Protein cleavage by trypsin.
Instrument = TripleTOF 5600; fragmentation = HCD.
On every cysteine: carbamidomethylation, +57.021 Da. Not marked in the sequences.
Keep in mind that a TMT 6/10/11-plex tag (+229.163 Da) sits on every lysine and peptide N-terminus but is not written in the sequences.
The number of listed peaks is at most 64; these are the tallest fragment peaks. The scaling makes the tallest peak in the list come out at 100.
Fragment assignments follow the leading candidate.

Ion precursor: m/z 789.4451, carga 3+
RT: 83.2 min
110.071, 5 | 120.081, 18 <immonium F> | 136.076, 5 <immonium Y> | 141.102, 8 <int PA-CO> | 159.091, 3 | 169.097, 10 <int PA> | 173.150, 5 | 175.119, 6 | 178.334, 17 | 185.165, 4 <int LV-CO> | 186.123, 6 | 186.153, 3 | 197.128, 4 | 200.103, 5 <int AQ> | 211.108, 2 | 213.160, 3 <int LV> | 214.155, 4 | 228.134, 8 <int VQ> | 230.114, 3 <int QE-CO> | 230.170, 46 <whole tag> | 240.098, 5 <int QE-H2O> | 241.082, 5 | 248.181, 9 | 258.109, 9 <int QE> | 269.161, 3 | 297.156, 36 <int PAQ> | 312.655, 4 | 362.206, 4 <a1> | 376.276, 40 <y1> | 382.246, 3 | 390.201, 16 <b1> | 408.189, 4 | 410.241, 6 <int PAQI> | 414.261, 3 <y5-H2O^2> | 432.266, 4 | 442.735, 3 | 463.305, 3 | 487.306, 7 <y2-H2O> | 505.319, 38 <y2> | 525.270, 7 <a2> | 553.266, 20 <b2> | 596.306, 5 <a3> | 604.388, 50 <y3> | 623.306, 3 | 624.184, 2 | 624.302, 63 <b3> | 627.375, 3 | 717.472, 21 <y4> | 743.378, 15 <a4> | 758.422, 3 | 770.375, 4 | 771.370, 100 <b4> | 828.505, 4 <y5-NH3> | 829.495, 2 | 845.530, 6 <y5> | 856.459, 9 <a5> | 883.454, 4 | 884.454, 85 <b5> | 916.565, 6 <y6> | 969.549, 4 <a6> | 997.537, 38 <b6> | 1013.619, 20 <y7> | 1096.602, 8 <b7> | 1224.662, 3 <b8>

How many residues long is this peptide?
16 residues in total.

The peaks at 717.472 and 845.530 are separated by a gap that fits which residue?
A residue mass of 128.059, that of glutamine (Q), matches the observed gap of 128.058.

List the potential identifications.
- CYAFLLVQEPAQIVEK [0.99]